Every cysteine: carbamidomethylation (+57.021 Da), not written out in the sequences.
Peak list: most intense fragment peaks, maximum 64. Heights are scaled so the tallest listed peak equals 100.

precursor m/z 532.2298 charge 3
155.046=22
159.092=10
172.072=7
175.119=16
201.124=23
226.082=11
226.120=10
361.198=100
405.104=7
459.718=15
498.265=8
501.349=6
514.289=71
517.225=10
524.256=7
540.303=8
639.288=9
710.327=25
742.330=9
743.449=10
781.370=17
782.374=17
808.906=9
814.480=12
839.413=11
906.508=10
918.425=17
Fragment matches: y1 175.119 | y2 361.198 | y4 639.288 | y5 710.327 | y6 781.370 | y7 918.425 | y7++ 459.718 | y8++ 517.225 | b2 172.072 | b2-NH3 155.046 | immonium W 159.092 | y6 M+1 782.374
Putative IDs: {"GNENFDHAAYDWR": "99%"}
PTMs: none | Theoretical neutral mass: 1593.6597 Da | Error: +4.9 ppm | Backbone bonds with an ion: 8 of 12 | Stretches of unproven order: G1-N2, E3-F5, Y10-D11

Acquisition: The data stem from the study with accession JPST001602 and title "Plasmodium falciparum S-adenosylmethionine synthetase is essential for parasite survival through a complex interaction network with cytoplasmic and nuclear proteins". Digest: trypsin. Which fragmentation method? HCD.